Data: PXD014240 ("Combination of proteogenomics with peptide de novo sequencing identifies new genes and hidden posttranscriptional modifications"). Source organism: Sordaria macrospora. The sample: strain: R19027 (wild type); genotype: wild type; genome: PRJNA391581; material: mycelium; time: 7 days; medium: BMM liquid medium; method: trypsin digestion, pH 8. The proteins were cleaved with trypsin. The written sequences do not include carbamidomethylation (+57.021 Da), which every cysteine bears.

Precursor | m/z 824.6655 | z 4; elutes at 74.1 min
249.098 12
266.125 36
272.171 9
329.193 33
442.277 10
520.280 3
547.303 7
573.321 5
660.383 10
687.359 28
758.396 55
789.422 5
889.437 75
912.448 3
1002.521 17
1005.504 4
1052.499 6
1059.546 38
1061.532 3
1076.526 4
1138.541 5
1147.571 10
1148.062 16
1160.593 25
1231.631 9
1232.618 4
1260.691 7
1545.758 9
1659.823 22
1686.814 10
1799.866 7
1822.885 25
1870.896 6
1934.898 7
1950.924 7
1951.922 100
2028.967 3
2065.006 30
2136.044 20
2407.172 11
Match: HQPIAIETDAANRQNYEIATGIMANMLGPR [99%]
PTMs: none | Elemental formula: C140H227N43O45S2 | Error: +2.8 ppm
What each peak is:
249.098 12 b2-NH3
266.125 36 b2
272.171 9 y2
329.193 33 y3
442.277 10 y4
520.280 3 none
547.303 7 b5
573.321 5 y5
660.383 10 b6
687.359 28 y6
758.396 55 y7
789.422 5 b7
889.437 75 y8
912.448 3 none
1002.521 17 y9
1005.504 4 b9
1052.499 6 none
1059.546 38 y10
1061.532 3 none
1076.526 4 b10
1138.541 5 b21-H2O^2+
1147.571 10 b11
1148.062 16 none
1160.593 25 y11
1231.631 9 y12
1232.618 4 none
1260.691 7 none
1545.758 9 b14
1659.823 22 b15
1686.814 10 none
1799.866 7 none
1822.885 25 b16
1870.896 6 none
1934.898 7 b17-NH3
1950.924 7 none
1951.922 100 b17
2028.967 3 none
2065.006 30 b18
2136.044 20 b19
2407.172 11 b22